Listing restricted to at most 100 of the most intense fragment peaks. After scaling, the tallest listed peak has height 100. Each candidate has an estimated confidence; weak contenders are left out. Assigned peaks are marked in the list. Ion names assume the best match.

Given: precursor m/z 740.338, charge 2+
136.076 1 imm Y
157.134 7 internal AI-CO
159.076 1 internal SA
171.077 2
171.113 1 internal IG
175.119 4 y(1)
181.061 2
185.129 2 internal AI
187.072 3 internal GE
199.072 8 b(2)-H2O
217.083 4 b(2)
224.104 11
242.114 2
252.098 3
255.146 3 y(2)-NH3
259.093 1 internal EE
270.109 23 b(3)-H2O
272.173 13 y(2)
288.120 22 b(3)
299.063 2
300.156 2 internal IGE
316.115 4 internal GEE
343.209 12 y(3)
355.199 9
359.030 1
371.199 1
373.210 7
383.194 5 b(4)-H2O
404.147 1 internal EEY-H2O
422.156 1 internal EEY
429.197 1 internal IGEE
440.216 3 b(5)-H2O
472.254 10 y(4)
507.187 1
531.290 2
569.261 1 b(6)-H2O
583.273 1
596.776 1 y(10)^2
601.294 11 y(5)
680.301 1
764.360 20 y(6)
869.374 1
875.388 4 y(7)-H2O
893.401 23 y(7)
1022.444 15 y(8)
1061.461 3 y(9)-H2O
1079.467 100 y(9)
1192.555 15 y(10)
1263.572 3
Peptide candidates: {"ESAIGEEYEEAPR": 0.99}
Formula: C62H94N16O26 | Calculated monoisotopic mass: 1478.6525 Da | Share of listed intensity explained: 87% | Source protein: C-Jun-amino-terminal kinase-interacting protein 1 (MAPK8IP1, Q9UQF2) | Protein's organism: Homo sapiens | Order taken from the database: E1-S2

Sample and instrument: Sample from Homo sapiens. Tandem mass spectra were obtained by HCD.